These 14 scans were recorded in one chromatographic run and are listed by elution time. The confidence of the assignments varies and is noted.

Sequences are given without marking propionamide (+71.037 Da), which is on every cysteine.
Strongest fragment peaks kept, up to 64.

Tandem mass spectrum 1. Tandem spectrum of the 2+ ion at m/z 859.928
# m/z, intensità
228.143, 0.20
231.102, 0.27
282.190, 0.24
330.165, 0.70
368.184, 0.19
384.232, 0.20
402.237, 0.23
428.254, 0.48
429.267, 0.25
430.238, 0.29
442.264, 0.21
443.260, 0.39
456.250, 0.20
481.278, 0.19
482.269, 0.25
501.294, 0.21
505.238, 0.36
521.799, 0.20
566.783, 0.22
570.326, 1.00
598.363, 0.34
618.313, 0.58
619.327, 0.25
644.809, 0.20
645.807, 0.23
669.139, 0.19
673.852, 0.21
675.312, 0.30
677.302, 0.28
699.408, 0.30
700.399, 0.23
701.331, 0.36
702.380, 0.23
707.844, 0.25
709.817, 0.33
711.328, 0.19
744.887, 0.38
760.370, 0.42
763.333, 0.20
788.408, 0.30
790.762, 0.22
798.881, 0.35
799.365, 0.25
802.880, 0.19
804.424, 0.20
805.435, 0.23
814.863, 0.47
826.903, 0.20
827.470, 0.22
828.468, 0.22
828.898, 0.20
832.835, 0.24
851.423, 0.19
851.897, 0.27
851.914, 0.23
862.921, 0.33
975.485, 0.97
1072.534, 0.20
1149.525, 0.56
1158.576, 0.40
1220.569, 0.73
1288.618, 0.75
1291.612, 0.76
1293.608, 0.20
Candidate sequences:
1. VTVQAACGNSVLQDSR, fairly high, 90%
Annotated peaks:
b4	428.254
internal-VLQD	456.250
b5-H2O	481.278
b5-NH3	482.269
y4	505.238
b6	570.326
y5	618.313
y13-H2O++	701.331
y7	804.424
prec-NH3++	851.423
y9	975.485
y10	1149.525
y11	1220.569
y12	1291.612

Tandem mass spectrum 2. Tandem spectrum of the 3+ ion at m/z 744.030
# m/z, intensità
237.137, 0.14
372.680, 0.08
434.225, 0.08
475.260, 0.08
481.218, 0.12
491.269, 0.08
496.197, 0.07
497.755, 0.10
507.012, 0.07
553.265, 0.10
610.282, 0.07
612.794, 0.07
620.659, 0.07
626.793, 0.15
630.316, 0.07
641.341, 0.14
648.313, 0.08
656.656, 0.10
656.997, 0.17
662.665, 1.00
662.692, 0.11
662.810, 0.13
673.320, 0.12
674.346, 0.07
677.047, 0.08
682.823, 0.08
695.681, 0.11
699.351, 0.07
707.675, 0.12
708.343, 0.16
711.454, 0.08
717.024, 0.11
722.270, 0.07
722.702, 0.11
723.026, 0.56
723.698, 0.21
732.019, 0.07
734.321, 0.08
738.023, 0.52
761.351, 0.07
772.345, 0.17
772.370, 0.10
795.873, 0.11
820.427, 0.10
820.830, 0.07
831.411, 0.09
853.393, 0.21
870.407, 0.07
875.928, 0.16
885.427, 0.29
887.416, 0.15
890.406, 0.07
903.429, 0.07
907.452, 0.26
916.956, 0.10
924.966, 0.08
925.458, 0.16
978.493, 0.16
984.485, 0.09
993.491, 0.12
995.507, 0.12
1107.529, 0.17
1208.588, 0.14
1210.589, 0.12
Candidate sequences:
1. M(ox)PHVQYIHTEASESLCGLK, high, 99%
Annotated peaks:
b4	481.218
y4	491.269
b9-H2O++	553.265
b10++	626.793
y17+++	662.665
y12++	673.320
y6-NH3	674.346
b6-CH4SO	708.343
prec-H2O+++	738.023
b13-H2O++	761.351
b6	772.345
y7	820.427
b15++	870.407
b7	885.427
y8	907.452
y16++	924.966
y9	978.493
y17-H2O++	984.485
y17++	993.491
y10	1107.529
y11	1208.588

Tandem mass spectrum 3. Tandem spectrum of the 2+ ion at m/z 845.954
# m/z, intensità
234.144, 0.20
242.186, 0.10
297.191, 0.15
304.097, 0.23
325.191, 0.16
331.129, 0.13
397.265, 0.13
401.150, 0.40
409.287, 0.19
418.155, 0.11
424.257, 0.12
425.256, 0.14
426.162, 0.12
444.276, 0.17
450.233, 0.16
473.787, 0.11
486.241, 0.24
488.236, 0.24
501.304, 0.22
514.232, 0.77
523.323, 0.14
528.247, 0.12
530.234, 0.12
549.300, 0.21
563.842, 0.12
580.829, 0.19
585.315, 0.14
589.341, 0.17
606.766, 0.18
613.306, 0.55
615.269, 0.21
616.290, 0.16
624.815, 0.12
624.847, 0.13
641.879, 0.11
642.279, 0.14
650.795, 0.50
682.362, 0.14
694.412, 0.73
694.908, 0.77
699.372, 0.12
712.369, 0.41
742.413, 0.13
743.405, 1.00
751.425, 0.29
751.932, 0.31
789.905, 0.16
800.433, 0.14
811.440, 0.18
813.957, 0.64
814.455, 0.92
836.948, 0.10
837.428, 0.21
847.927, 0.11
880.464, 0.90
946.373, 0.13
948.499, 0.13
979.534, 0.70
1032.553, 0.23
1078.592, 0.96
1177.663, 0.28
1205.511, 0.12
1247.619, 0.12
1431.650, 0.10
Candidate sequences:
1. (ac)-M(ox)NPIVVVHGGGAGPISK, high, 99%
Annotated peaks:
y2	234.144
b2	304.097
b3	401.150
internal-NPIV	424.257
y4	444.276
b4-CH4SO	450.233
a4	486.241
y5	501.304
b4	514.232
b5-CH4SO	549.300
y13-NH3++	580.829
y13++	589.341
b5	613.306
y15++	694.412
y15++ 13C	694.908
b6	712.369
y16-H2O++	742.413
y9	743.405
y16++	751.425
y16++ 13C	751.932
b7	811.440
prec-CH4SO++	813.957
prec-CH4SO++ 13C	814.455
prec-H2O++	836.948
prec-NH3++	837.428
y10	880.464
b8	948.499
y11	979.534
y12	1078.592
y13	1177.663
b13	1247.619

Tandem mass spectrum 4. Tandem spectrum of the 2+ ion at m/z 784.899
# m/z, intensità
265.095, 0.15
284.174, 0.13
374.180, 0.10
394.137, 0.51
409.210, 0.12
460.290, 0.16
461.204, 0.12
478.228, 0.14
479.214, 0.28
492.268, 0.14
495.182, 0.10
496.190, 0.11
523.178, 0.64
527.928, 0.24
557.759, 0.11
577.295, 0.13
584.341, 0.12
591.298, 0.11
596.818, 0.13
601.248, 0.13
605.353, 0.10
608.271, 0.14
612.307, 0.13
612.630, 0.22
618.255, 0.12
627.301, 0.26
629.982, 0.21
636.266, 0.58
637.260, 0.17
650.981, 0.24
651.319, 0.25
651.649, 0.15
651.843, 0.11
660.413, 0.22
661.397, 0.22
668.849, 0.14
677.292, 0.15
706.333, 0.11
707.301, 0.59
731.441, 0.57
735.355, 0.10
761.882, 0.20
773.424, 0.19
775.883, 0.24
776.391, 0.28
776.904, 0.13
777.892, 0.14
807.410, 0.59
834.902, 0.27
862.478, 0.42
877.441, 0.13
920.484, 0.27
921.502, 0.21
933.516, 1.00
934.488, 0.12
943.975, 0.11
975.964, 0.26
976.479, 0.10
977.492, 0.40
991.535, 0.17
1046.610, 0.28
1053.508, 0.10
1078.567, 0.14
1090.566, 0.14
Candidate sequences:
1. TEFTLTEAVVESSR, fairly high, 90%
Annotated peaks:
b4-H2O	461.204
y4	478.228
b4	479.214
y5	577.295
prec-H2O++	775.883
prec-H2O++ 13C	776.391
y9	977.492
y10	1090.566

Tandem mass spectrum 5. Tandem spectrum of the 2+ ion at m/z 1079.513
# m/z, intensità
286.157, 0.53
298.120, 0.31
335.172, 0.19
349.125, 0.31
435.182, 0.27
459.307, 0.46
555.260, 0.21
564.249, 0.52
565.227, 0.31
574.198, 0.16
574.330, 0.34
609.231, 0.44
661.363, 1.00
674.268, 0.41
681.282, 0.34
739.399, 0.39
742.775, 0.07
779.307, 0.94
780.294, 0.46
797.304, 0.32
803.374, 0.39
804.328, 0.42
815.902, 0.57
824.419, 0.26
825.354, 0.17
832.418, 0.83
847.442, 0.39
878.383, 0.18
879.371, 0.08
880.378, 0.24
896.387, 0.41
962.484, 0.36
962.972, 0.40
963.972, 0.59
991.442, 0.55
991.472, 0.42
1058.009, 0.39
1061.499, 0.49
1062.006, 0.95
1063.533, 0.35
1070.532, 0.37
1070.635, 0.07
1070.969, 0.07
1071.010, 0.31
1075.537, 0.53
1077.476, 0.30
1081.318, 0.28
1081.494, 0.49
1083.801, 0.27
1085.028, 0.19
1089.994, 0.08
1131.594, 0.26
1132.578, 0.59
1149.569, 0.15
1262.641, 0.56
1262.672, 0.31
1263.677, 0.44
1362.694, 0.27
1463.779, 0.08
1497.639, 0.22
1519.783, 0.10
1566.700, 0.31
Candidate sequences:
1. SFMESGGTVLSTNWSDVGKR, fairly high, 90%
Annotated peaks:
y4	459.307
y5	574.330
y6	661.363
b8-H2O	779.307
b8	797.304
y16++	832.418
y7	847.442
b9-H2O	878.383
b9	896.387
b10-H2O	991.442
prec-NH3++	1071.010
y10	1149.569
y11	1262.641
b14	1497.639
y14	1519.783
b15-H2O	1566.700

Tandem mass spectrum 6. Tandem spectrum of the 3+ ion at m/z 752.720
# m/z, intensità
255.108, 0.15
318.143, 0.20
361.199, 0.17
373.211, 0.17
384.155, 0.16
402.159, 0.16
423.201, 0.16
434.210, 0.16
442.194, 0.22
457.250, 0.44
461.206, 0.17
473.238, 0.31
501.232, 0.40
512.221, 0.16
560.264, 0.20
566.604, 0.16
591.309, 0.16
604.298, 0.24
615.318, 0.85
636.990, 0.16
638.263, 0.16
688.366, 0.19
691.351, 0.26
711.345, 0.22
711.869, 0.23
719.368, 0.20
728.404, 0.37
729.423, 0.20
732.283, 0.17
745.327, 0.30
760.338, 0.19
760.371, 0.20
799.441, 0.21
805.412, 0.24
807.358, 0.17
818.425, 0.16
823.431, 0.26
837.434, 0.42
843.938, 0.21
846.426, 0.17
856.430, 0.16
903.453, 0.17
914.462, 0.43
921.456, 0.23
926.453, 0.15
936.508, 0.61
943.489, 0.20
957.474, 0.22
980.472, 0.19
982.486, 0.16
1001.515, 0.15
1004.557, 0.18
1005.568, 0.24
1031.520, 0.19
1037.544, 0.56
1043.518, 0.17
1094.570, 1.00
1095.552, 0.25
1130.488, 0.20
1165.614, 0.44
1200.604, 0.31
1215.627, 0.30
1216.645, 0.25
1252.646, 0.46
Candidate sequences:
1. NASEVPM(ox)VLVGTQDAISAANPR, fairly high, 90%
Annotated peaks:
b3-H2O	255.108
b4-H2O	384.155
b4	402.159
y4	457.250
a5	473.238
b5	501.232
y6	615.318
y7	728.404
b7	745.327
y8	799.441
y9	914.462
b9	957.474
b11-H2O	1095.552
y12	1200.604

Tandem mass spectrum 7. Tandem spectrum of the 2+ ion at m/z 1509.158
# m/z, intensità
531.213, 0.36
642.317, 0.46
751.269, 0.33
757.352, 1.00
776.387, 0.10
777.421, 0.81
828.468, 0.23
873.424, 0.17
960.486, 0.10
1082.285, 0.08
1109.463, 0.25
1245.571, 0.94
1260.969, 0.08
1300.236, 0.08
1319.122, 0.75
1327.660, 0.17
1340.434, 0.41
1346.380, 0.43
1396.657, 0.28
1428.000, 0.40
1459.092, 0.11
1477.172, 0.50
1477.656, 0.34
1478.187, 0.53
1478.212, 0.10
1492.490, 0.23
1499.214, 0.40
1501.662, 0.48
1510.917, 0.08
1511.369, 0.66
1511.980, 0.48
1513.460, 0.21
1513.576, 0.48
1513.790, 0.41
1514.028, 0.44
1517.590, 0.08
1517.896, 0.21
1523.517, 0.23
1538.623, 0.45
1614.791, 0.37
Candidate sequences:
1. RQDLEDSLQAQQYFADANEAESWM(ox)R, low, 60%
2. another sequence or form, low, 40%
Annotated peaks:
b5	642.317
b6	757.352
y9	1109.463
prec-CH4SO++	1477.172

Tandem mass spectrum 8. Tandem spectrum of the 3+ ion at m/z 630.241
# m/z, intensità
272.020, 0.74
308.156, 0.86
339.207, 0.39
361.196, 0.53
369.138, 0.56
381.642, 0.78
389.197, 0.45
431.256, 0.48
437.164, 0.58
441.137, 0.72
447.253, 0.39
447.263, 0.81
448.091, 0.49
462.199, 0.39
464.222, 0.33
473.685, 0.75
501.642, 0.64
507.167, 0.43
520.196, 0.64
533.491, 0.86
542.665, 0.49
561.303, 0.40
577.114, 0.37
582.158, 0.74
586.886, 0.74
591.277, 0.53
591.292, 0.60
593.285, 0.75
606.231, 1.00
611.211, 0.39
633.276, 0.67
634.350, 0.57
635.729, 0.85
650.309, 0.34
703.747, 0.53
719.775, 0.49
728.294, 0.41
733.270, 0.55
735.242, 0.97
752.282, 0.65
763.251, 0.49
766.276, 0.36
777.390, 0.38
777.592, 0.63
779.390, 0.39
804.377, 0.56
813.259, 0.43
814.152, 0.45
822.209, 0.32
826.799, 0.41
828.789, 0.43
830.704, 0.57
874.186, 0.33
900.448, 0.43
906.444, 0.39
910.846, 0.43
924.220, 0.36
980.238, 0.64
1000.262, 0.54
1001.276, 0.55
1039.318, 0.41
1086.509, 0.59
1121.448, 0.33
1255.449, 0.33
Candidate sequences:
1. IEDDMDGGDWSFCDGR, low, 60%
2. another sequence or form, low, 40%
Annotated peaks:
y7-H2O++	462.199
y8-NH3++	520.196
y13++	766.276

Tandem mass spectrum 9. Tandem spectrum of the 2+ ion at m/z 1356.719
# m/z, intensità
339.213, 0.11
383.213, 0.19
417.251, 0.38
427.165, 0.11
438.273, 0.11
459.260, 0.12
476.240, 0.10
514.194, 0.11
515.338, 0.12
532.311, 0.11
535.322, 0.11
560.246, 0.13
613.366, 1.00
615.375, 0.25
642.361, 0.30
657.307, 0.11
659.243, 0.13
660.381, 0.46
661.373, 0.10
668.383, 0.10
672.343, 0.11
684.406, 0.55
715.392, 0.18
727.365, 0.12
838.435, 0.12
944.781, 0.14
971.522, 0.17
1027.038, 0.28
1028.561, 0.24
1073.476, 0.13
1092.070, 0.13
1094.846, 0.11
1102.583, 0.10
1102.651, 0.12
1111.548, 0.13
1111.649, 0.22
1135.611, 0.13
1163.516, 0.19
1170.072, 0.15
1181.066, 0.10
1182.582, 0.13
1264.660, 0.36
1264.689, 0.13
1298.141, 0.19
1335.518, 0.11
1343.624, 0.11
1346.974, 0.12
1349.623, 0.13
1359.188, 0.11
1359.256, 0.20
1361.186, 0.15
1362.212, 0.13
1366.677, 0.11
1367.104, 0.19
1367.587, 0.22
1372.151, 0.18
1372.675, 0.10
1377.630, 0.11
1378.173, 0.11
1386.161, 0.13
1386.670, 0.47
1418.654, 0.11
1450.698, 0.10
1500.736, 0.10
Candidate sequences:
1. AILFSQPLQITDTQQGCIAPVELR, fairly high, 90%
Annotated peaks:
y3	417.251
b5	532.311
y5	613.366
b6-H2O	642.361
b6	660.381
y6	684.406
y8	971.522
y18++	1027.038
y9	1028.561
b10	1111.649
y22++	1264.660
y13	1500.736

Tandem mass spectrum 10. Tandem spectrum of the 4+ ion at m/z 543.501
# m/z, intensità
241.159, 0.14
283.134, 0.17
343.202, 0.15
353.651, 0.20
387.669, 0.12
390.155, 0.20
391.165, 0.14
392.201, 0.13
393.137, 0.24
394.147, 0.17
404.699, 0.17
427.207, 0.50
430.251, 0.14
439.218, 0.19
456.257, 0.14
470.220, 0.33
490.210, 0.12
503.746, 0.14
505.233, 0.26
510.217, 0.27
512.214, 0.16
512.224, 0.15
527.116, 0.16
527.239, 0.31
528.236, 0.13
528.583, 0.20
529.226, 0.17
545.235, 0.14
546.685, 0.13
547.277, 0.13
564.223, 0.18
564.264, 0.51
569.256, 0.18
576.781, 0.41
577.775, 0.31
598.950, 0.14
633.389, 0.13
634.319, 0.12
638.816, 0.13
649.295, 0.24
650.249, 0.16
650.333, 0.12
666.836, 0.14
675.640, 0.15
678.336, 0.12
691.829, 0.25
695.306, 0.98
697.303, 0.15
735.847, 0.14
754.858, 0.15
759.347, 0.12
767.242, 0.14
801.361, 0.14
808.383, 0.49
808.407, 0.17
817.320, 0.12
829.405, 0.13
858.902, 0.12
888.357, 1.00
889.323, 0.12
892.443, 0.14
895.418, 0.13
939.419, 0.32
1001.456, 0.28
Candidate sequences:
1. EPDCFKDIVNMLMHHDR, fairly high, 90%
Annotated peaks:
internal-HHD	390.155
y6++	404.699
y3	427.207
y7++	470.220
y8++	527.239
y4	564.264
y9++	576.781
y5	695.306
y6	808.383
b7-H2O	888.357
y7	939.419
b8-H2O	1001.456

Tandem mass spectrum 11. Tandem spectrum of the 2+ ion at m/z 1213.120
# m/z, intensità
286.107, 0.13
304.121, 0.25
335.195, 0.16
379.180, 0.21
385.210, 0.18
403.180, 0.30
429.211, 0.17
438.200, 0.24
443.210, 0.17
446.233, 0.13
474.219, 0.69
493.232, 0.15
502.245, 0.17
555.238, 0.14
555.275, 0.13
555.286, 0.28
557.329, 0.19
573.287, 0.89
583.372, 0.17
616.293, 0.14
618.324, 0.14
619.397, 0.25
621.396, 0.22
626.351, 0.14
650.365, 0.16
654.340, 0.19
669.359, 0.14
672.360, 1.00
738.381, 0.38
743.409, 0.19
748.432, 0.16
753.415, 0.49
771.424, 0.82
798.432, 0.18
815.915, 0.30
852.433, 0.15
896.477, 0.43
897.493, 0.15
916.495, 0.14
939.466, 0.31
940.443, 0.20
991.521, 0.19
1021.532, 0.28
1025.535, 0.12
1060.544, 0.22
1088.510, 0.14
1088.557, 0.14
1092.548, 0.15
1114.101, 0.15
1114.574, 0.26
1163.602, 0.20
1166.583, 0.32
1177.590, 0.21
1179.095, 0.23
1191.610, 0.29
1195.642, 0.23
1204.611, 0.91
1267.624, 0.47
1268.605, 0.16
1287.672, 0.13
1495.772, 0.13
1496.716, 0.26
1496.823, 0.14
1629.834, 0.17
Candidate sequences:
1. TPWGIIEVENLNHCEFALLR, fairly high, 90%
Annotated peaks:
b5	555.286
y5	619.397
b6-H2O	650.365
y6	748.432
b8	896.477
b9	1025.535
prec-NH3++	1204.611

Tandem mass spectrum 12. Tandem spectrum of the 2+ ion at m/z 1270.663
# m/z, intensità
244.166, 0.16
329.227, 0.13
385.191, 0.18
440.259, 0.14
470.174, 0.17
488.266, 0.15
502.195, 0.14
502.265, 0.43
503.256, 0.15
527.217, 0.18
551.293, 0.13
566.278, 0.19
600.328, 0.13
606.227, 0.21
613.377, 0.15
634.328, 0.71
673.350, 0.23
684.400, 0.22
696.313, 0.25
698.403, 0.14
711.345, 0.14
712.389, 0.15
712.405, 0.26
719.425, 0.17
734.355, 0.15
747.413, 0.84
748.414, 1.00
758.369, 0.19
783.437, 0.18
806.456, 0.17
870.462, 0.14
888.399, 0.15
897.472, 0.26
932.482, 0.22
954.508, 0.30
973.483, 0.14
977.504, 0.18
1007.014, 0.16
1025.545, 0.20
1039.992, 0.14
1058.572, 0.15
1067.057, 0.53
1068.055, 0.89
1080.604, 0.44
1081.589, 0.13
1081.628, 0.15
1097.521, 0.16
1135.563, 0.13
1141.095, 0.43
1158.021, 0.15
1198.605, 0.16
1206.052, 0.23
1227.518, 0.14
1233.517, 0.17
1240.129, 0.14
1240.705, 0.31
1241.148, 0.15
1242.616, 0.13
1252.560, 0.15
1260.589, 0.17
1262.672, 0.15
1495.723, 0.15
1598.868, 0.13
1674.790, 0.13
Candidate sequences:
1. FLFPELPEEGSTIPLSAPLPTER, fairly high, 90%
Annotated peaks:
y4	502.265
b5	634.328
y6	712.405
b6	747.413
y7	783.437
y8	870.462
y17++	897.472
y20++	1067.057
y10	1080.604

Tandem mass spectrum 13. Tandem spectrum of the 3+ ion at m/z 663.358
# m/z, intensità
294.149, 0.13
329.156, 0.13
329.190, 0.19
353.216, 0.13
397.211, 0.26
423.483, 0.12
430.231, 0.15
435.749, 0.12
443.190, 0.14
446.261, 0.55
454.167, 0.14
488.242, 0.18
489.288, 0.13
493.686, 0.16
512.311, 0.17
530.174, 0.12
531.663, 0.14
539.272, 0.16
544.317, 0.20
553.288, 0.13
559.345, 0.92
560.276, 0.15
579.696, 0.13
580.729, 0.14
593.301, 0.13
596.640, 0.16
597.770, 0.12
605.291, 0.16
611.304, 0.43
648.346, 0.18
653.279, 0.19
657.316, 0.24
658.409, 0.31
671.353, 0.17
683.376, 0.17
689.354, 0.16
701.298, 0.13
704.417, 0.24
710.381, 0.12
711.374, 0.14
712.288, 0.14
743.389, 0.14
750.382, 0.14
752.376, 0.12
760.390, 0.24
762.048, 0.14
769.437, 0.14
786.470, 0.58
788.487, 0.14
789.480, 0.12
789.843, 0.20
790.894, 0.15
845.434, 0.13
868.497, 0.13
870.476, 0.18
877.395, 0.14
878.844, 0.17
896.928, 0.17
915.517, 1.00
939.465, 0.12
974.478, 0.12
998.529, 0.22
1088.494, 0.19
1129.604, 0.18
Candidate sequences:
1. YSIPDLAVDVEQVIGLEK, high, 99%
Annotated peaks:
internal-PDLA	397.211
y4	446.261
y5	559.345
internal-PDLAVD	611.304
y6	658.409
b6-H2O	671.353
b6	689.354
b7	760.390
y7-NH3	769.437
y7	786.470
y8	915.517
b9	974.478
y10	1129.604

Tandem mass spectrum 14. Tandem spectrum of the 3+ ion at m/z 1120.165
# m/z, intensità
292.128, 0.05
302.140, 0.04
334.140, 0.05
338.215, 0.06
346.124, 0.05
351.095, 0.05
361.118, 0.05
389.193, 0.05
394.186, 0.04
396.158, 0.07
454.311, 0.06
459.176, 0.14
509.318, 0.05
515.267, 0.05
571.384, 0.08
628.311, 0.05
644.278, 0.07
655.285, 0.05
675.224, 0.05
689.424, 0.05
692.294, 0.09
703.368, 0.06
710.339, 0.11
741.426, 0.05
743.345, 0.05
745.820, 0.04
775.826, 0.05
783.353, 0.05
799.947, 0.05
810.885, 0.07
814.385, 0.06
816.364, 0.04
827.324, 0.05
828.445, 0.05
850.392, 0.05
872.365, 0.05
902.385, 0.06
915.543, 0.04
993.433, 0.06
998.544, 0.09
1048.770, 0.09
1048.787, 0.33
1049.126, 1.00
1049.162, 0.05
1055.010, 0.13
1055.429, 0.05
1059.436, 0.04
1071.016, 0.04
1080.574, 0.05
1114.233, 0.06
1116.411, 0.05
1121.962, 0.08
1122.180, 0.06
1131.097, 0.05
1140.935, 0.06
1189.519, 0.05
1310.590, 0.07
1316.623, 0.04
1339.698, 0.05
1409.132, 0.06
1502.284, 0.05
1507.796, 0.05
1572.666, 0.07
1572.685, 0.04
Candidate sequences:
1. LTPGCEAEAETEAICFFVQQFTDMEHNR, low, 60%
2. another sequence or form, low, 40%
Annotated peaks:
y10-H2O++	644.278
b7	743.345
b8	872.365
y7	902.385
y26+++	1048.787
y26+++ 13C	1049.126
y26++	1572.685

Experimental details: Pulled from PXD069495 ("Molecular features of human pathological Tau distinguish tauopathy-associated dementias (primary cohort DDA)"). The material is from Homo sapiens. Sample conditions: material: cerebral cortex; clinical group: Alzheimer disease; extract: sarkosyl-insoluble fraction. Cleaved with trypsin. Tandem mass spectra were obtained on timsTOF Pro.